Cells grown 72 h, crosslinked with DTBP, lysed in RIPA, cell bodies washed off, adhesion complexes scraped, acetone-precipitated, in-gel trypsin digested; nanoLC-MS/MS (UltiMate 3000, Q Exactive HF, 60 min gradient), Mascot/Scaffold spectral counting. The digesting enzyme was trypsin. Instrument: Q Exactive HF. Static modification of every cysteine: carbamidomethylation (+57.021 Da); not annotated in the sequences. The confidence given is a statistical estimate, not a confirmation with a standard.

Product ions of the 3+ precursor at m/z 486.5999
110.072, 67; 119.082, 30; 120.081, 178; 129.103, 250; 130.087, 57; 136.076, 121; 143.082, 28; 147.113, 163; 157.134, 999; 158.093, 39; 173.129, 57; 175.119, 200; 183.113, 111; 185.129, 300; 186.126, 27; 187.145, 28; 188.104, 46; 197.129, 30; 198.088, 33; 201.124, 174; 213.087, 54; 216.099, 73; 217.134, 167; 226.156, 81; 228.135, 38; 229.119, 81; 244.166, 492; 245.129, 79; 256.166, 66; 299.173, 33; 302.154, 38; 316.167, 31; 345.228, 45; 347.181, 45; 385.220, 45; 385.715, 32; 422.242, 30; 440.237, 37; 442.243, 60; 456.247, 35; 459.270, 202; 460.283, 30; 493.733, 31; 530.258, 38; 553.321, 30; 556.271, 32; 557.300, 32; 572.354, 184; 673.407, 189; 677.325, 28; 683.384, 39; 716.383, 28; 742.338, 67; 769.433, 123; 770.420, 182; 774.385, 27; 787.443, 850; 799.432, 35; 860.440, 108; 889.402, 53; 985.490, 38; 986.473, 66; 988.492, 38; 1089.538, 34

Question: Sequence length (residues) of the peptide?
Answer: Peptide length = 13 residues.

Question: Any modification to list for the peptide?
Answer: No, there is none to report.

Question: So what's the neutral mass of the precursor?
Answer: Taking the proton mass 1.00728 off the m/z and then multiplying by 3 gives 1456.778 Da.

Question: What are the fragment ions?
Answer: 175.119: y1 | 440.237: y3 | 553.321: y4 | 716.383: y5 | 860.440: y7 | 988.492: y8 | 1089.538: y9 | 185.129: b2 | 256.166: b3 | 158.093: y1-NH3 | 157.134: a2 | 110.072: imm H | 136.076: imm Y

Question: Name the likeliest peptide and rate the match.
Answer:
* LAALTQGSYLHQR | 99%

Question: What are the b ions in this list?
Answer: b2 and b3.

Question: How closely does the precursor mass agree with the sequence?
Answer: Theory gives m/z 486.6002; the error is then -0.5 ppm.

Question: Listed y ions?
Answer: y1, y3, y4, y5, y7, y8 and y9.

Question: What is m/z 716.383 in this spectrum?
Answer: The m/z 716.383 peak is y5, meaning the last 5 residues (YLHQR), charge 1+.